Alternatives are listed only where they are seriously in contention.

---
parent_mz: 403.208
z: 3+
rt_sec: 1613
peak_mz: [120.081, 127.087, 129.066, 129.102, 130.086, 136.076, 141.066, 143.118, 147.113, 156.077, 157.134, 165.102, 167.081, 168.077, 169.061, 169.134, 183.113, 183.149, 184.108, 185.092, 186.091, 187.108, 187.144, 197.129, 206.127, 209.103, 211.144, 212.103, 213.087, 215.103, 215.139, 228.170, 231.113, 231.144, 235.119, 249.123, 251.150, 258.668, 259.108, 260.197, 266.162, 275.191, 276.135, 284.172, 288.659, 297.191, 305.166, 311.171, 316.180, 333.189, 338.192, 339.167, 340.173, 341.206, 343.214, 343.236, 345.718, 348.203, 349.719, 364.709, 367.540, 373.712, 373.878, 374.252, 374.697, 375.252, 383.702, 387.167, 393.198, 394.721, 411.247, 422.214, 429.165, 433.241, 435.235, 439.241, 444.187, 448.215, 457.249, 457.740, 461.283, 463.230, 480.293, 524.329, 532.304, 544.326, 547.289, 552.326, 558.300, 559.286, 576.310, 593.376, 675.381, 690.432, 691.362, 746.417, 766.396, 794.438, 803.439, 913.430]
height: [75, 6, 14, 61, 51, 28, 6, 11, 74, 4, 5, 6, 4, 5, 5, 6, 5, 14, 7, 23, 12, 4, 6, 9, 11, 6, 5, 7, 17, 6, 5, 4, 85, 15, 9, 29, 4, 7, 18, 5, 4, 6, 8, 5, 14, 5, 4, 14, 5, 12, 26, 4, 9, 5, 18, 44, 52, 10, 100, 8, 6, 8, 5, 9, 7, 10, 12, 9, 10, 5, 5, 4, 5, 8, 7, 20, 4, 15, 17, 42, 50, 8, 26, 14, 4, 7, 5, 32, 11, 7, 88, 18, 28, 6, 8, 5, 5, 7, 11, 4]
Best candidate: EFQGAVDSARK (0.99)
Elemental formula: C51H82N16O18
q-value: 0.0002
Protein's organism: Trichoplusia ni
Neutral mass: 1206.602 Da
Stretches of unproven order: E1-F2, A9-R10
Interpreted peaks:
* 120.081 = F immonium
* 129.102 = y1-H2O
* 130.086 = y1-NH3
* 147.113 = y1
* 231.144 = y4(2+)
* 249.123 = a2
* 259.108 = b2-H2O
* 288.659 = y5(2+)
* 311.171 = y9(3+)
* 338.192 = y6(2+)
* 364.709 = y7-H2O(2+)
* 373.712 = y7(2+)
* 374.252 = y3
* 387.167 = b3-H2O
* 444.187 = b4-H2O
* 457.249 = y9-H2O(2+)
* 457.740 = y9-NH3(2+)
* 461.283 = y4
* 558.300 = y5-H2O
* 559.286 = y5-NH3
* 576.310 = y5
* 675.381 = y6
* 746.417 = y7
* 803.439 = y8

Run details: Sample source (organism): Trichoplusia ni. Conditions of this sample: strain: High Five cells; material: purified recombinant human UBR4/KCMF1/CALM1 complex with copurified insect proteins; extract: HisTrap affinity and size-exclusion purification. Cleavage enzyme: trypsin. The spectra come from Orbitrap Exploris 480, and fragmentation was by HCD.